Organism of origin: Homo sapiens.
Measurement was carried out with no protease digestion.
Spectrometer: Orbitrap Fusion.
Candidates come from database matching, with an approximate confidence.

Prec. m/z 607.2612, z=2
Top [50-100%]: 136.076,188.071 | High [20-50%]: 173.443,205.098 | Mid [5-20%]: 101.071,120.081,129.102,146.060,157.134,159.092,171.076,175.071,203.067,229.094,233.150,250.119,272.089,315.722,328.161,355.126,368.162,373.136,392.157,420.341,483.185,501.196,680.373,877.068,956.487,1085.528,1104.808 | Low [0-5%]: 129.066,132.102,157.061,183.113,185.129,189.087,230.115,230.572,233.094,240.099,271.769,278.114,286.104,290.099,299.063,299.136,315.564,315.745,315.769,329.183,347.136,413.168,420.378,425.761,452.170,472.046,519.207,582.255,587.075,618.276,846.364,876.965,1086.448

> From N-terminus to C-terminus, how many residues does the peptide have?
10 residues.

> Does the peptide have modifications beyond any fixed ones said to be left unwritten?
None to report.

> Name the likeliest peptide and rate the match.
SDSTQVNNYW (confidence 0.99)

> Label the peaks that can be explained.
- 205.098: y1
- 368.162: y2
- 203.067: b2
- 290.099: b3
- 519.207: b5
- 618.276: b6
- 846.364: b8
- 272.089: b3-H2O
- 373.136: b4-H2O
- 501.196: b5-H2O
- 175.071: a2
- 328.161: VNN internal
- 329.183: TQV internal
- 392.157: NNY internal
- 101.071: imm. Q
- 136.076: imm. Y
- 159.092: imm. W